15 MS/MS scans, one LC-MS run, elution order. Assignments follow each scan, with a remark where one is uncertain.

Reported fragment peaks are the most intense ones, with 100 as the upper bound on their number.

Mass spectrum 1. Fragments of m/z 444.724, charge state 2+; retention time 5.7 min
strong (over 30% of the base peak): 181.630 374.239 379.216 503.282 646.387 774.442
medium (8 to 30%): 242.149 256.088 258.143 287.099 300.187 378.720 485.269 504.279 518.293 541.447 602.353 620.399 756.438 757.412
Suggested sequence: DGNVEVQK
Probability: 0.90
Runners-up: none in contention
Backbone bonds with an ion: 3 of 7
Observed mass: 887.433 Da
Stretches of unproven order: D1-N3, V6-K8
Assignments:
374.239 y3+
503.282 y4+
602.353 y5+
287.099 b3+
258.143 y2-NH3+
485.269 y4-H2O+

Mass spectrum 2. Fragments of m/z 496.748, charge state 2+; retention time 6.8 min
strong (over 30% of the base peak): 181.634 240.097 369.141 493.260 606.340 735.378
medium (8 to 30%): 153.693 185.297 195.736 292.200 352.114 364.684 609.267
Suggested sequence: EQELSTASK
Probability: 0.90
Runners-up: none in contention
Backbone bonds with an ion: 3 of 8
Observed mass: 991.481 Da
Stretches of unproven order: E1-Q2, S5-K9
Assignments:
493.260 y5+
606.340 y6+
735.378 y7+
240.097 b2-H2O+
369.141 b3-H2O+

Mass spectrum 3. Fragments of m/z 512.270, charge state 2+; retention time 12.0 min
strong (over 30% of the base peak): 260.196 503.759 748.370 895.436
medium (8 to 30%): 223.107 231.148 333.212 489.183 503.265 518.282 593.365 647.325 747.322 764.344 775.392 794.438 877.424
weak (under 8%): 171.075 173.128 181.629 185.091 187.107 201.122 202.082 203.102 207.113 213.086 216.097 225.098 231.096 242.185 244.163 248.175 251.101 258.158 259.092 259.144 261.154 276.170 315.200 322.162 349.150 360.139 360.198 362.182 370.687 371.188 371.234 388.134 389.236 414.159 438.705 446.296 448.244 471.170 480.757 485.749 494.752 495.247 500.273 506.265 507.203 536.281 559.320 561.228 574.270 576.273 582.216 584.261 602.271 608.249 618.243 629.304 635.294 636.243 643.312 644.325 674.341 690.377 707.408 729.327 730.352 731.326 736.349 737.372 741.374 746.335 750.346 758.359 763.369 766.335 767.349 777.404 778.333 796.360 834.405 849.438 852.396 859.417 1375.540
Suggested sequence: KFTEEELK
Probability: 0.99
Runners-up: none in contention
Backbone bonds with an ion: 7 of 7
Observed mass: 1022.525 Da
Stretches of unproven order: none
Assignments:
260.196 y2+
389.236 y3+
518.282 y4+
647.325 y5+
748.370 y6+
895.436 y7+
276.170 b2+
506.265 b4+
635.294 b5+
764.344 b6+
877.424 b7+
242.185 y2-H2O+
371.234 y3-H2O+
500.273 y4-H2O+
629.304 y5-H2O+
730.352 y6-H2O+
258.158 b2-H2O+
259.144 b2-NH3+
746.335 b6-H2O+
747.322 b6-NH3+
859.417 b7-H2O+
248.175 a2+
736.349 a6+
849.438 a7+
503.265 prec-H2O++
503.759 prec-NH3++
203.102 internal TE-CO
213.086 internal TE-H2O
231.096 internal TE
259.092 internal EE
360.139 internal TEE
388.134 internal EEE
489.183 internal TEEE

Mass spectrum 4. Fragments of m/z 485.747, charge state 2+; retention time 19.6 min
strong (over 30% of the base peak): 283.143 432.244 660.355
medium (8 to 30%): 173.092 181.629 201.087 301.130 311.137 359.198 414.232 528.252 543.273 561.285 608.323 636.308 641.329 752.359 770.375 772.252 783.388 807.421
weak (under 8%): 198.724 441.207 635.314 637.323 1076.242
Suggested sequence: YFVEPSTK
Probability: 0.99
Runners-up: none in contention
Backbone bonds with an ion: 5 of 7
Observed mass: 969.479 Da
Stretches of unproven order: S6-K8
Assignments:
432.244 y4+
561.285 y5+
660.355 y6+
807.421 y7+
311.137 b2+
636.308 b5+
414.232 y4-H2O+
543.273 y5-H2O+
283.143 a2+

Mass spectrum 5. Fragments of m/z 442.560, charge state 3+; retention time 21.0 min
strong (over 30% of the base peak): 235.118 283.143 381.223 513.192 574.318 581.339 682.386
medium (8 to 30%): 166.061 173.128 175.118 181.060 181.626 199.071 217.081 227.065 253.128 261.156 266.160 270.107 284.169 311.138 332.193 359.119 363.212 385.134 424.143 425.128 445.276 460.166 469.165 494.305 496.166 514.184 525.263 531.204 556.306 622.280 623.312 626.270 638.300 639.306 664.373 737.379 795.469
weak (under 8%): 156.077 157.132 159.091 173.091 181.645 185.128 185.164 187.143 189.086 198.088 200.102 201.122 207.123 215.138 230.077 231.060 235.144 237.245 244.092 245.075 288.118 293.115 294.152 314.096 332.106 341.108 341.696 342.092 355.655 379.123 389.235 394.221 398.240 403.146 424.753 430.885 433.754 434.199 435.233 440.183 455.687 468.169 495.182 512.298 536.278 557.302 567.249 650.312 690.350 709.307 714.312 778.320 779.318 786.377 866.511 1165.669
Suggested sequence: QDDTALTSLPHK
Probability: 0.99
Runners-up: none in contention
Backbone bonds with an ion: 9 of 11
Observed mass: 1324.658 Da
Stretches of unproven order: Q1-D2, H11-K12
Assignments:
284.169 y2+
381.223 y3+
494.305 y4+
581.339 y5+
682.386 y6+
341.696 y6++
795.469 y7+
398.240 y7++
866.511 y8+
433.754 y8++
244.092 b2+
359.119 b3+
460.166 b4+
531.204 b5+
266.160 y2-H2O+
363.212 y3-H2O+
664.373 y6-H2O+
389.235 y7-H2O++
424.753 y8-H2O++
227.065 b2-NH3+
341.108 b3-H2O+
342.092 b3-NH3+
513.192 b5-H2O+
626.270 b6-H2O+
270.107 internal DTA-H2O
288.118 internal DTA
314.096 internal DDT-H2O
332.106 internal DDT
403.146 internal DDTA
435.233 internal SLPH
Looks chimeric with: FYELANK [z=2] - y2+ 261.156, b2+ 311.138, y3+ 332.193, b3+ 440.183, y4+ 445.276, y5+ 574.318, y6+ 737.379

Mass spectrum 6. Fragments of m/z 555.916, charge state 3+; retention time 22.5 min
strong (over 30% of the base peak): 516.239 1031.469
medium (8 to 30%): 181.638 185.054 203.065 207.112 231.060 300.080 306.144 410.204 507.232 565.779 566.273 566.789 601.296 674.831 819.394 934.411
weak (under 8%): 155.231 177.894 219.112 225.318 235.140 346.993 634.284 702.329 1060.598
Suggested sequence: DDSFAVPDGKDENTR
Probability: 0.99
Runners-up: none in contention
Backbone bonds with an ion: 8 of 14
Observed mass: 1664.726 Da
Stretches of unproven order: G9-K10, D11-R15
Assignments:
634.284 y5+
819.394 y7+
410.204 y7++
934.411 y8+
1031.469 y9+
516.239 y9++
565.779 y10++
601.296 y11++
674.831 y12++
231.060 b2+
507.232 y9-H2O++
300.080 b3-H2O+
203.065 a2+
219.112 internal FA
306.144 internal SFA

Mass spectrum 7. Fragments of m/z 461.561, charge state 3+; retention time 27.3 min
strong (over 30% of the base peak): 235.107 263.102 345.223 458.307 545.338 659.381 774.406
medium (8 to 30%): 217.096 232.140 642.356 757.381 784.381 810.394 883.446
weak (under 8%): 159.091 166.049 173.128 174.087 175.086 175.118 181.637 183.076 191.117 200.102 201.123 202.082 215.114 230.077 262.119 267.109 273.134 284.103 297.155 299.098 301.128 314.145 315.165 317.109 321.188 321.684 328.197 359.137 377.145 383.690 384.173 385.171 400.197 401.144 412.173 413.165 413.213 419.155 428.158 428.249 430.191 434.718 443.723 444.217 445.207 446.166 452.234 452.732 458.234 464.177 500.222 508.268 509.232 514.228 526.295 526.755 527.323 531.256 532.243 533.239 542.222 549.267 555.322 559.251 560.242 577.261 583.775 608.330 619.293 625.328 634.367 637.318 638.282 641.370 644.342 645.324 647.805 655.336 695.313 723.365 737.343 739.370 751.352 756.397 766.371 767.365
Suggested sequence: AQNWVEELHEK
Probability: 0.90
Runners-up: none in contention
Backbone bonds with an ion: 7 of 10
Observed mass: 1381.661 Da
Stretches of unproven order: A1-Q2, H9-K11
Assignments:
413.213 y3+
526.295 y4+
655.336 y5+
784.381 y6+
883.446 y7+
200.102 b2+
314.145 b3+
500.222 b4+
766.371 y6-H2O+
383.690 y6-H2O++
526.755 y8-NH3++
583.775 y9-NH3++
647.805 y10-NH3++
183.076 b2-NH3+
159.091 immonium W
Looks chimeric with: FDNSLIGR [z=2] - y1+ 175.118, y2+ 232.140, b2+ 263.102, y3+ 345.223, b3+ 377.145, y4+ 458.307, b4+ 464.177, y5+ 545.338, b5+ 577.261, y6+ 659.381, y7+ 774.406

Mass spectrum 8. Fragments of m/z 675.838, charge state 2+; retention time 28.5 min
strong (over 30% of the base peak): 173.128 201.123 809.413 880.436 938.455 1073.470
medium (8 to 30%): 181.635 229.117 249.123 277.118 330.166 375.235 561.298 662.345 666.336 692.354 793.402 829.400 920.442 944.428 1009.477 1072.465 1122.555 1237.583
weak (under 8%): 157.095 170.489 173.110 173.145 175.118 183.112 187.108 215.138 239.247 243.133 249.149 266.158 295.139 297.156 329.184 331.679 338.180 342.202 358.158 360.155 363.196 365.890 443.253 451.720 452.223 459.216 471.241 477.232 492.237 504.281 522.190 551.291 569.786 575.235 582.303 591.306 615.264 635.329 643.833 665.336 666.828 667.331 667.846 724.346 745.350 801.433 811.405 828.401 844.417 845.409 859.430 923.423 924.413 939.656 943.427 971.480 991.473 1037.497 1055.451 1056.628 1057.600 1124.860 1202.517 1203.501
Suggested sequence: IDLESTTVESTR
Probability: 0.99
Runners-up: none in contention
Backbone bonds with an ion: 10 of 11
Observed mass: 1349.661 Da
Stretches of unproven order: S10-T11
Assignments:
175.118 y1+
363.196 y3+
492.237 y4+
591.306 y5+
692.354 y6+
793.402 y7+
880.436 y8+
1009.477 y9+
1122.555 y10+
1237.583 y11+
229.117 b2+
342.202 b3+
471.241 b4+
859.430 b8+
991.473 y9-H2O+
201.123 a2+
666.828 prec-H2O++
667.331 prec-NH3++
330.166 internal LES
358.158 internal DLE

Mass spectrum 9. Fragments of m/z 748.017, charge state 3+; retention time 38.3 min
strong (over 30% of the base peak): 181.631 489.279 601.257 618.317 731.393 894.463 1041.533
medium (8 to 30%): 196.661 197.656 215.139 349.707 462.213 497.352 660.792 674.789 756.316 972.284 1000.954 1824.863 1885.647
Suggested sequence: IEEERHEYDFYIESNLR
Probability: 0.90
Runners-up: none in contention
Backbone bonds with an ion: 6 of 16
Observed mass: 2241.029 Da
Stretches of unproven order: I1-E7, Y8-D9, S14-R17
Assignments:
489.279 y4+
618.317 y5+
731.393 y6+
894.463 y7+
1041.533 y8+
462.213 b7++
601.257 b9++
674.789 b10++
756.316 b11++
215.139 a2+

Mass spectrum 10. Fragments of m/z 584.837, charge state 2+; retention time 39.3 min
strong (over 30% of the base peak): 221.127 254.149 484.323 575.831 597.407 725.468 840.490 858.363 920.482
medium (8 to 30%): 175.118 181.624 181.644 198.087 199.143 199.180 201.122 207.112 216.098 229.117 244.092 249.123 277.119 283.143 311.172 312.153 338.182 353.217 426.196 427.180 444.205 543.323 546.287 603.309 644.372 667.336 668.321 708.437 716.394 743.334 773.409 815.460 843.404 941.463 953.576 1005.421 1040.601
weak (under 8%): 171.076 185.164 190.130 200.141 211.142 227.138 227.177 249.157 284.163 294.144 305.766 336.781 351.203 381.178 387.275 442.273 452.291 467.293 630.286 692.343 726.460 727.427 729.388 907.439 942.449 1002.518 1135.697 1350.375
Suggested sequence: QSIDQLPLVR
Probability: 0.99
Runners-up: none in contention
Backbone bonds with an ion: 8 of 9
Observed mass: 1167.659 Da
Stretches of unproven order: L8-V9
Assignments:
175.118 y1+
387.275 y3+
484.323 y4+
597.407 y5+
725.468 y6+
840.490 y7+
953.576 y8+
1040.601 y9+
216.098 b2+
444.205 b4+
467.293 y4-NH3+
708.437 y6-NH3+
198.087 b2-H2O+
311.172 b3-H2O+
312.153 b3-NH3+
426.196 b4-H2O+
427.180 b4-NH3+
667.336 b6-H2O+
668.321 b6-NH3+
575.831 prec-H2O++
201.122 internal SI
211.142 internal LP
229.117 internal ID
244.092 internal DQ

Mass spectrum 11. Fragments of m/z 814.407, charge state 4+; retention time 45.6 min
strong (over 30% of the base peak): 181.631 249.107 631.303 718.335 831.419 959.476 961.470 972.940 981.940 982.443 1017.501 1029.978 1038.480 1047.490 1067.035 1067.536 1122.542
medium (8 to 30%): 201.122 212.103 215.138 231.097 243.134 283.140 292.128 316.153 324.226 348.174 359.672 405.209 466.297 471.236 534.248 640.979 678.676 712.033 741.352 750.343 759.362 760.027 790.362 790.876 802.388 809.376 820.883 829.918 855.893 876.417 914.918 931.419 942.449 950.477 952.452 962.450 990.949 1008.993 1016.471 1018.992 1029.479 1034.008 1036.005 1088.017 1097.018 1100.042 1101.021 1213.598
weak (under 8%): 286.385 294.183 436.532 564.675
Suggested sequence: NPAPM[Oxidation]HGHVILGSDHMPILVYQISPEETR
Probability: 0.50
Runners-up: NPAPMHGHVILGSDHM[Oxidation]PILVYQISPEETR (prob. 0.40)
Observed mass: 3253.599 Da
Assignments under the best match:
405.209 y3+
534.248 y4+
631.303 y5+
316.153 y5++
718.335 y6+
359.672 y6++
831.419 y7+
959.476 y8+
1122.542 y9+
212.103 b2+
283.140 b3+
855.893 b16++
640.979 b18+++
1017.501 b19++
678.676 b19+++
1067.035 b20++
942.449 y8-NH3+
471.236 y8-H2O++
829.918 y14-NH3++
952.452 b18-NH3++
1008.993 b19-NH3++
324.226 internal PIL
1067.536 b20++ iso1

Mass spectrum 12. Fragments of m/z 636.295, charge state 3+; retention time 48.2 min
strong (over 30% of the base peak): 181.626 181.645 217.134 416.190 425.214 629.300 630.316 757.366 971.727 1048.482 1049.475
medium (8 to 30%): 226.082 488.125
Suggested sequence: ENPFGNSIYQQGFYSR
Probability: 0.90
Runners-up: none in contention
Backbone bonds with an ion: 4 of 15
Observed mass: 1905.863 Da
Stretches of unproven order: E1-I8, Y9-Q10, G12-F13, Y14-R16
Assignments:
425.214 y3+
629.300 y5+
757.366 y6+
1048.482 y8+
226.082 b2-H2O+
416.190 internal NPFG

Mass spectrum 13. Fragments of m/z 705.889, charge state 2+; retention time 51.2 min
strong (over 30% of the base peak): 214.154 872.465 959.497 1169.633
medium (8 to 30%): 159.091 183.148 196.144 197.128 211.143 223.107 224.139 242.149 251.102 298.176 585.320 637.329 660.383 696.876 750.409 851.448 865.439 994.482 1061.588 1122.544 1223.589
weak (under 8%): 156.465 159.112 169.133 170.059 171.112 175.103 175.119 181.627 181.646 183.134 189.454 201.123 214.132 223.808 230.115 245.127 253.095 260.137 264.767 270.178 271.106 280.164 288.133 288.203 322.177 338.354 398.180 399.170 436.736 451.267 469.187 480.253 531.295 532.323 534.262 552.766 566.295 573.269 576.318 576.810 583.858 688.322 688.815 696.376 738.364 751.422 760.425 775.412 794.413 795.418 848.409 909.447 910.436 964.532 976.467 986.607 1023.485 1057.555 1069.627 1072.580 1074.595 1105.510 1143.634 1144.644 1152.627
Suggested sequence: QIPLSPDQMILR
Probability: 0.99
Runners-up: none in contention
Backbone bonds with an ion: 9 of 11
Observed mass: 1409.763 Da
Stretches of unproven order: Q1-I2, M9-I10
Assignments:
175.119 y1+
288.203 y2+
532.323 y4+
660.383 y5+
775.412 y6+
872.465 y7+
436.736 y7++
959.497 y8+
480.253 y8++
1072.580 y9+
1169.633 y10+
585.320 y10++
242.149 b2+
576.318 y10-H2O++
576.810 y10-NH3++
224.139 b2-H2O+
322.177 b3-NH3+
214.154 a2+
183.148 internal IP-CO
201.123 internal LS
211.143 internal IP
280.164 internal PLS-H2O
298.176 internal PLS
Looks chimeric with: WTQEDLADYLR [z=2] - b2+ 288.133, y3+ 451.267, y4+ 566.295, y5+ 637.329, y6+ 750.409, y7+ 865.439, y8+ 994.482, y9+ 1122.544, y10+ 1223.589

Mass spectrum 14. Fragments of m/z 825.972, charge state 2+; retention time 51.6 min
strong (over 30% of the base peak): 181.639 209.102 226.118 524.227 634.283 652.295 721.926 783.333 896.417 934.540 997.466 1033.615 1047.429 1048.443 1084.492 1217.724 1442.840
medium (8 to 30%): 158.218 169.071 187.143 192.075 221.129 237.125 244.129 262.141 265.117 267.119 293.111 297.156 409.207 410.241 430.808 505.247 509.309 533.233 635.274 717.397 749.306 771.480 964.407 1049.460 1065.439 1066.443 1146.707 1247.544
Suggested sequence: AHPQALVYPLMVAIK
Probability: 0.90
Runners-up: none in contention
Backbone bonds with an ion: 6 of 14
Observed mass: 1649.929 Da
Stretches of unproven order: A1-H2, P3-Q4, P9-K15
Assignments:
771.480 y7+
934.540 y8+
1033.615 y9+
1146.707 y10+
1217.724 y11+
1442.840 y13+
721.926 y13++
209.102 b2+
505.247 b5+
717.397 b7+
297.156 internal PQA
410.241 internal PQAL
509.309 internal PQALV

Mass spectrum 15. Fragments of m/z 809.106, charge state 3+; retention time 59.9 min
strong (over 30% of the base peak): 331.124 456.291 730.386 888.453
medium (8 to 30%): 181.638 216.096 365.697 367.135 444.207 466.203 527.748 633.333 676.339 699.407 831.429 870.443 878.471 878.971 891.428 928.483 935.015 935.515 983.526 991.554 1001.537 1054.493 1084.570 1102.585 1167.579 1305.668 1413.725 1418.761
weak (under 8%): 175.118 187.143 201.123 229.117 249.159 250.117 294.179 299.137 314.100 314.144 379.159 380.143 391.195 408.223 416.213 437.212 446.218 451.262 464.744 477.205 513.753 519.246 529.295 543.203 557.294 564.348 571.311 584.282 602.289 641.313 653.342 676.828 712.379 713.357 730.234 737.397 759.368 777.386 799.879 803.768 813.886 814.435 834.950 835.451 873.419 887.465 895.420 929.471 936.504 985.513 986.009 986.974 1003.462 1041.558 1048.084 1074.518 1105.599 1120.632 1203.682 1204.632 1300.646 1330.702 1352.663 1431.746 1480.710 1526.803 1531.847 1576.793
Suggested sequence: TNDIILSHLITYLNDKDPALR
Probability: 0.99
Runners-up: none in contention
Backbone bonds with an ion: 17 of 20
Observed mass: 2424.296 Da
Stretches of unproven order: T1-N2, P18-L20
Assignments:
175.118 y1+
456.291 y4+
571.311 y5+
699.407 y6+
814.435 y7+
928.483 y8+
464.744 y8++
1041.558 y9+
1204.632 y10+
1305.668 y11+
653.342 y11++
1418.761 y12+
1531.847 y13+
834.950 y14++
878.471 y15++
935.015 y16++
991.554 y17++
1048.084 y18++
1105.599 y19++
216.096 b2+
331.124 b3+
444.207 b4+
557.294 b5+
1120.632 b10+
985.513 b17++
314.100 b3-NH3+
1203.682 b11-H2O+
416.213 a4+
529.295 a5+
391.195 internal YLN
451.262 internal ILSH
835.451 y14++ iso1
878.971 y15++ iso1
935.515 y16++ iso1
986.009 b17++ iso1

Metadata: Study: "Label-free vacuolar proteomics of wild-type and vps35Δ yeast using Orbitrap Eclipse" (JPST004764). Origin (species): Saccharomyces cerevisiae. Vacuole isolation from stationary-phase cells; digestion with the Preomics iST kit; label-free DDA on an Orbitrap Eclipse with FAIMS (-45/-65 V); Proteome Discoverer search against UniProt yeast, 1% FDR. Recorded for this sample: strain: BY4741; material: isolated vacuoles; genotype: vps35 deletion; time: stationary phase. Protein digestion was performed with trypsin. MS/MS on Orbitrap Eclipse, fragmentation by HCD.